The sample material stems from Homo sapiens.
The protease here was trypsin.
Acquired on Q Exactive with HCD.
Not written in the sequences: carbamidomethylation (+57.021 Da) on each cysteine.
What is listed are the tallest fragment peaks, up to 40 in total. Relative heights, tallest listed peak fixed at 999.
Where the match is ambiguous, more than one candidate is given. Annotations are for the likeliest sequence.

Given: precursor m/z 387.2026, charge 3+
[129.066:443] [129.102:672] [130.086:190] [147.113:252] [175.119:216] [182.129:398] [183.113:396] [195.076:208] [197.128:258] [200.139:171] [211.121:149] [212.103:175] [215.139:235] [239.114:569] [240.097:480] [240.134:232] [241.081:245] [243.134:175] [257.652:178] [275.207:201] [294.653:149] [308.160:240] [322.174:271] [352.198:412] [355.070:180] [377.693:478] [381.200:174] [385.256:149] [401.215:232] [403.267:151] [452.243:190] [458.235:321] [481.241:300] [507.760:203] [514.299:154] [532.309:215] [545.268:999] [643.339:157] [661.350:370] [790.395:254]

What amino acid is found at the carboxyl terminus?
K = lysine.

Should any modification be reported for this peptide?
Modifications to report: none.

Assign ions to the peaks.
129.102 (y1-H2O) | 239.114 (b2-H2O) | 240.097 (b2-NH3) | 352.198 (b3-H2O) | 661.350 (y5) | 481.241 (b4-H2O) | 322.174 (y5-H2O(2+)) | 790.395 (y6) | 147.113 (y1) | 215.139 (LE-CO internal) | 532.309 (y4) | 507.760 (y8-NH3(2+)) | 275.207 (y2) | 130.086 (y1-NH3) | 452.243 (y7(2+)) | 257.652 (y4-H2O(2+)) | 243.134 (LE internal) | 381.200 (prec-H2O(3+)) | 643.339 (y5-H2O) | 514.299 (y4-H2O) | 403.267 (y3) | 385.256 (y3-H2O)

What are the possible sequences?
* QQLEEEQKK (99%)

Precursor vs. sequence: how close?
The m/z should be 387.2033 in theory, so the error is -1.8 ppm.

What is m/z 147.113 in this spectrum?
m/z 147.113: y1, the last residue (K), charge 1+.

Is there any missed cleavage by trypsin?
Yes: after K8 (1 in all).